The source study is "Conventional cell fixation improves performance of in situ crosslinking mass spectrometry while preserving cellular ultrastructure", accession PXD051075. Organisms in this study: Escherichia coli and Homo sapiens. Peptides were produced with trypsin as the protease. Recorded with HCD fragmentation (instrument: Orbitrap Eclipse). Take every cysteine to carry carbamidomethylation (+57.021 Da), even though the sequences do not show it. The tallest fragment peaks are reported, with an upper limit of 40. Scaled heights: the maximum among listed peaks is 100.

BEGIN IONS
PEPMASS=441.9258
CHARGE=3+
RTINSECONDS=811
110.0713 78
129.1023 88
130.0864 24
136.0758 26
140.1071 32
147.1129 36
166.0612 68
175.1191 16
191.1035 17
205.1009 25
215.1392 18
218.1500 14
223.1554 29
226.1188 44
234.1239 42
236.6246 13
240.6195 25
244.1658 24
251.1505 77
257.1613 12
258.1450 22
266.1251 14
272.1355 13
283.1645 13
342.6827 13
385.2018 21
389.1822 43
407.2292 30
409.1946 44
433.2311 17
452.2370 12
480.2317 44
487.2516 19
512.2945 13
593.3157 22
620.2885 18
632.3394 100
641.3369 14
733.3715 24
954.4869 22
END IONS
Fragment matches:
* 129.1023 = y1-H2O
* 130.0864 = y1-NH3
* 147.1129 = y1
* 257.1613 = y2-H2O
* 258.1450 = y2-NH3
* 487.2516 = y4
* 954.4869 = y8
Possible sequences:
1. IKKPEGK[Propionyl]PDQK: 40%
2. something else: 60%
Observed mass: 1322.756 Da